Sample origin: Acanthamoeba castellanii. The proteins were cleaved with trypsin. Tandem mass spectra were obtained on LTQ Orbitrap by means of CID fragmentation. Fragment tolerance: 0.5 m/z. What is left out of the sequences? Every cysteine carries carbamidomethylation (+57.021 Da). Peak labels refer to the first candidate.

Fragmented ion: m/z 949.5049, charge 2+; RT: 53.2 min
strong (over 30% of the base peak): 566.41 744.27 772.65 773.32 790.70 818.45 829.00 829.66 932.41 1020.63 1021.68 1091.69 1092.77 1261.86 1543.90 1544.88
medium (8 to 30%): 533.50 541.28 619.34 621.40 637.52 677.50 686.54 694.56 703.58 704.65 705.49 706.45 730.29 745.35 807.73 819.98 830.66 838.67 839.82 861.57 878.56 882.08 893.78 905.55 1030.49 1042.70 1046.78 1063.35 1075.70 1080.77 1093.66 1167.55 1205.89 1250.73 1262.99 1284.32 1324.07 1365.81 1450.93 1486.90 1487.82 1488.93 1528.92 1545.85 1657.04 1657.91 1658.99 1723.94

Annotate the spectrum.
533.50 is y5+ | 703.58 is y7+ | 818.45 is y8+ | 1020.63 is y10+ | 1091.69 is y11+ | 1261.86 is y13+ | 1486.90 is y15+ | 744.27 is y15++ | 1543.90 is y16+ | 772.65 is y16++ | 1657.04 is y17+ | 829.00 is y17++ | 637.52 is b6+ | 694.56 is b7+ | 807.73 is b8+ | 878.56 is b9+ | 1080.77 is b11+ | 1365.81 is b14+ | 677.50 is b7-NH3+ | 861.57 is b9-NH3+ | 686.54 is y7-NH3+ or y14-H2O++ | 1021.68 is y10+ isotope | 1092.77 is y11+ isotope | 1262.99 is y13+ isotope | 1487.82 is y15+ isotope | 1544.88 is y16+ isotope | 1657.91 is y17+ isotope

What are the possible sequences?
LQLGPQGIAAMDAVTGEVK
Probability correct: 99%
Other contenders: nothing close

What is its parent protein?
Leucine-binding protein domain-containing protein (ACA1_279470, L8H749), residues 190 to 208.

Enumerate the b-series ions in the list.
b6, b7, b8, b9, b11 and b14.

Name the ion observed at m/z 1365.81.
It is b14+ at m/z 1365.81: the first 14 residues (LQLGPQGIAAMDAV), charge 1+.

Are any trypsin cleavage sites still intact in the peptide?
There are none.